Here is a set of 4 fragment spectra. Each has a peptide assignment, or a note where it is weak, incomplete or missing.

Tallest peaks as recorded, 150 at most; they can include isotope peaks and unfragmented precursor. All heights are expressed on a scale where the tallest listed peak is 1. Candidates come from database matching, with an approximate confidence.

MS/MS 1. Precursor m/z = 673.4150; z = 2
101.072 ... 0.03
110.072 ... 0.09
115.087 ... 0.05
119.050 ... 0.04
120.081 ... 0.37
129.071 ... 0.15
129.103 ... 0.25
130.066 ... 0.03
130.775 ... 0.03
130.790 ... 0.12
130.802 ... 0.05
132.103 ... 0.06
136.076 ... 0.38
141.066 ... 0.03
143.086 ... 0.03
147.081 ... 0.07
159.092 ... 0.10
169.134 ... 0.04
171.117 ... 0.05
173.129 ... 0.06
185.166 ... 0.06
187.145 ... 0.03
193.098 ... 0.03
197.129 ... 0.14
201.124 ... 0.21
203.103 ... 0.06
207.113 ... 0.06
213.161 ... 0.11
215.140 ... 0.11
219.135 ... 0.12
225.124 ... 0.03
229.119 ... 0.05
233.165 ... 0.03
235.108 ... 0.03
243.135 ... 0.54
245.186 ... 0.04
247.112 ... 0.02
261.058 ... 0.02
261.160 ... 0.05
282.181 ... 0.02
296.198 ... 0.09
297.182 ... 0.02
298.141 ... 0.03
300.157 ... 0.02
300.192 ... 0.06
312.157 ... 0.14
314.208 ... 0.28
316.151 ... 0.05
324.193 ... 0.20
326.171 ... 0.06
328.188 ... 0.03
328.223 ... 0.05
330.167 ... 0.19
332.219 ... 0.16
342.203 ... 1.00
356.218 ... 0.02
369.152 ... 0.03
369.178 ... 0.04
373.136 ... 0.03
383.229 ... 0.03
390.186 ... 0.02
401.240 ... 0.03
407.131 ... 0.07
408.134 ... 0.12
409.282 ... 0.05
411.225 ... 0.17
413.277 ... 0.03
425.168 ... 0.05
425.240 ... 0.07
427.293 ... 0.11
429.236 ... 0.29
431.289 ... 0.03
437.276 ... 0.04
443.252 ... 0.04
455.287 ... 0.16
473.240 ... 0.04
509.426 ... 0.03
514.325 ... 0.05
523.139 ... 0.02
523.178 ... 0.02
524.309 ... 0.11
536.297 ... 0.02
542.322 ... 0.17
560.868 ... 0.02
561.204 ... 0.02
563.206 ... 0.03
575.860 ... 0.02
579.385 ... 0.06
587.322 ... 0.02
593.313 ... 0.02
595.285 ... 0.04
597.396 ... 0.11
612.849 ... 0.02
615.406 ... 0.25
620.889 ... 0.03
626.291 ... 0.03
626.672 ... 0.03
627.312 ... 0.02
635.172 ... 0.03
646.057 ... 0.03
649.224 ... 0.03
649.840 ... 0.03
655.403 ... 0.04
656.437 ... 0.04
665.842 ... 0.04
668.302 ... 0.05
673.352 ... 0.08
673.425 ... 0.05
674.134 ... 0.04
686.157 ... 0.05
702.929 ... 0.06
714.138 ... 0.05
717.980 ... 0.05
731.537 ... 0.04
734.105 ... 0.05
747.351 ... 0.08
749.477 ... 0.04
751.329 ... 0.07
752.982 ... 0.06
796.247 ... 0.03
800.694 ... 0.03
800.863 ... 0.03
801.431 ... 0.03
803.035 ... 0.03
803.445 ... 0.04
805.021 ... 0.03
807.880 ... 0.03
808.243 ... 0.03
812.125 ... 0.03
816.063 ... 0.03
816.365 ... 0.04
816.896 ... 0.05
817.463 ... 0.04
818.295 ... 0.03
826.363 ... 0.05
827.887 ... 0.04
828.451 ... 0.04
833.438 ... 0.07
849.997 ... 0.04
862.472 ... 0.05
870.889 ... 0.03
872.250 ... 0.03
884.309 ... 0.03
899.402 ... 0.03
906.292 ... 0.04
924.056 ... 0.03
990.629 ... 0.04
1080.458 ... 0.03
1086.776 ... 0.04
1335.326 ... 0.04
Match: no reliable match
Observed mass: 1344.815 Da

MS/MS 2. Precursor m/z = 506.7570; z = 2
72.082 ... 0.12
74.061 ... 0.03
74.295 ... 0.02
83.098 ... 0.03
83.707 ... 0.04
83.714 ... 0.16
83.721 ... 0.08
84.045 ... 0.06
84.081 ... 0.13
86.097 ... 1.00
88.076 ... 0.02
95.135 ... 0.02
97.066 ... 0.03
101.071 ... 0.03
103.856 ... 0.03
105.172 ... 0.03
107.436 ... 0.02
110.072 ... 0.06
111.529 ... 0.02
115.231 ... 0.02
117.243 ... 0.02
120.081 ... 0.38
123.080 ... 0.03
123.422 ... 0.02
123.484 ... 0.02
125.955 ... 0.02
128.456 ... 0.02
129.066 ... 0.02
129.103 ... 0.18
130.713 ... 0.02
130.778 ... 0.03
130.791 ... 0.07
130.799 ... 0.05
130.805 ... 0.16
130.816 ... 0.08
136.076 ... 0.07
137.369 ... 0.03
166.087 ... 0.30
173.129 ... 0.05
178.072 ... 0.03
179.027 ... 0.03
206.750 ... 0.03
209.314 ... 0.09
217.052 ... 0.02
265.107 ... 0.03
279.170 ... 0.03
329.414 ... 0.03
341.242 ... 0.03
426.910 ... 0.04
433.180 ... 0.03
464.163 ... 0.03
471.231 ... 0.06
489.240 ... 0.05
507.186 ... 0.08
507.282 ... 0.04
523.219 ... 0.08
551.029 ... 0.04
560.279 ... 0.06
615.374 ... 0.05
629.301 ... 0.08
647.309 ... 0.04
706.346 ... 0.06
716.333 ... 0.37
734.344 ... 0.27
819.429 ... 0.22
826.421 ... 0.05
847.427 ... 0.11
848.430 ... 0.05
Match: RSASSASSLF 90%
Molecular formula: C42H69N13O16
Cleavages seen: 5 of 9
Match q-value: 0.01
Observed mass: 1011.499 Da
Residues the ladder does not order: R1-S5
Peaks accounted for: 86.097 imm L/I, 120.081 imm F, 166.087 y1, 279.170 y2, 471.231 b5-H2O, 489.240 b5, 560.279 b6, 629.301 b7-H2O, 647.309 b7, 706.346 a8, 716.333 b8-H2O, 734.344 b8, 819.429 a9, 847.427 b9, 848.430 b9 M+1

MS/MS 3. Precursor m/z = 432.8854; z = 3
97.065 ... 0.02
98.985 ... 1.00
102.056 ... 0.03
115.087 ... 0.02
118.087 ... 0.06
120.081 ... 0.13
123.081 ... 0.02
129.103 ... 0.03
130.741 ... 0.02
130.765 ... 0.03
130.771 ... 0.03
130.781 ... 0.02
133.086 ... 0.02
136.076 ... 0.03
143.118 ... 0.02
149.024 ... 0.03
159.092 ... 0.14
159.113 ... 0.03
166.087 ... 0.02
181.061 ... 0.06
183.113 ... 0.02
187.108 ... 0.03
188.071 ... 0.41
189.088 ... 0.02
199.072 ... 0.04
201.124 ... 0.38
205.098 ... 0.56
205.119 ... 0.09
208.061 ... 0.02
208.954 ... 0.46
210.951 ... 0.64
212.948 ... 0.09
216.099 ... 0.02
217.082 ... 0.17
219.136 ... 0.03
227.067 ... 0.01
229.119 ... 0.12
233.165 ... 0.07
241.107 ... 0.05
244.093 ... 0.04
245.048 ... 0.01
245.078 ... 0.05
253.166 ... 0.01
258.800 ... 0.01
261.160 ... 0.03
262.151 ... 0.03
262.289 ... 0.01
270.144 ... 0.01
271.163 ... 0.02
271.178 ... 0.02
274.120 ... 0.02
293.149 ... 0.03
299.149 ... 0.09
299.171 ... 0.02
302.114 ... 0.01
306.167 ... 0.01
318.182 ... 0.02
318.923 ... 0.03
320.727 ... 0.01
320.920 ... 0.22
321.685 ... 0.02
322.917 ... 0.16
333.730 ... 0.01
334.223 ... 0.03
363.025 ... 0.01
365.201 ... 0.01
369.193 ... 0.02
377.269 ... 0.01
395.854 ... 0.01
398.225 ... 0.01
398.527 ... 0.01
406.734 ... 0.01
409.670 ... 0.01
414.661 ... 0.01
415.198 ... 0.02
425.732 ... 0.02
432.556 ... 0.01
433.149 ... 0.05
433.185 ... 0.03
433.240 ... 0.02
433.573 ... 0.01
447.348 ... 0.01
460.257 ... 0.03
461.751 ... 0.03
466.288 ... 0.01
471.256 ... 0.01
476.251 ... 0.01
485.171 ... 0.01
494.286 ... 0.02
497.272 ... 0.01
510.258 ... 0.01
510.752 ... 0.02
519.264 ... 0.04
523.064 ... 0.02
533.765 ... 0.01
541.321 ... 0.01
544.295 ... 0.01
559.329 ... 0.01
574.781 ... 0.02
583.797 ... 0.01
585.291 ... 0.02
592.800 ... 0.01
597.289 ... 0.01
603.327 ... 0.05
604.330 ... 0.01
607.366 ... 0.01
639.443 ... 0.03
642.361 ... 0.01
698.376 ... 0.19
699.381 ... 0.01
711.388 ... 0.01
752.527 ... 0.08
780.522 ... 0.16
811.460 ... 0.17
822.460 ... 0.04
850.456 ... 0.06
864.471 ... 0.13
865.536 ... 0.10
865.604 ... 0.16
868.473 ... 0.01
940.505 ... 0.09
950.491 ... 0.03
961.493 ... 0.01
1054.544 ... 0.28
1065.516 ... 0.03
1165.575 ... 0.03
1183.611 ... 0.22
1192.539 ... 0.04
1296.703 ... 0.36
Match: not identified
Observed mass: 1295.634 Da

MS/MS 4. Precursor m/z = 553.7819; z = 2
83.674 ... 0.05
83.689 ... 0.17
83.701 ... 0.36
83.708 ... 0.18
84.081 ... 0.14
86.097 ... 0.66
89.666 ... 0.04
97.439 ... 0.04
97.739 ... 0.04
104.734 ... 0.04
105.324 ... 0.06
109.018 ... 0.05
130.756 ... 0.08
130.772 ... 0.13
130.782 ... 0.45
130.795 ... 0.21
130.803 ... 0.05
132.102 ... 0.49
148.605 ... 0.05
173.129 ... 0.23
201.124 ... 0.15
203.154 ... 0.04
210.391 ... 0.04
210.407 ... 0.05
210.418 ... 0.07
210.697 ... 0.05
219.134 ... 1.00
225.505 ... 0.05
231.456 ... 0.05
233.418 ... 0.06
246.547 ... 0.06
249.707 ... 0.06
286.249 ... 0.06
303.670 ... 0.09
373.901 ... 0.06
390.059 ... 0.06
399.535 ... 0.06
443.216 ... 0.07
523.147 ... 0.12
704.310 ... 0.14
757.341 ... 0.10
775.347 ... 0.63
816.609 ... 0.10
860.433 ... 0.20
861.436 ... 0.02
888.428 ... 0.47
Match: none found
Observed mass: 1105.549 Da

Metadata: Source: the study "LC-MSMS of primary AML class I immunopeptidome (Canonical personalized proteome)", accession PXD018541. The sample originates from Homo sapiens. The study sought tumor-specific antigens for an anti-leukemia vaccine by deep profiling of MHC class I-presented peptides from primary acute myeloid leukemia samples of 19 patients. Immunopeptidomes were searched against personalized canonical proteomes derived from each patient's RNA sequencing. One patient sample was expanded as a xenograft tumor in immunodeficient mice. About 98 million thawed leukemic blasts were snap-frozen. MHC class I peptides were immunopurified and analysed by label-free LC-MS/MS on a Q Exactive HF, mostly in two technical replicates per sample. These are peptides measured without any protease digest. Data acquired on Q Exactive HF.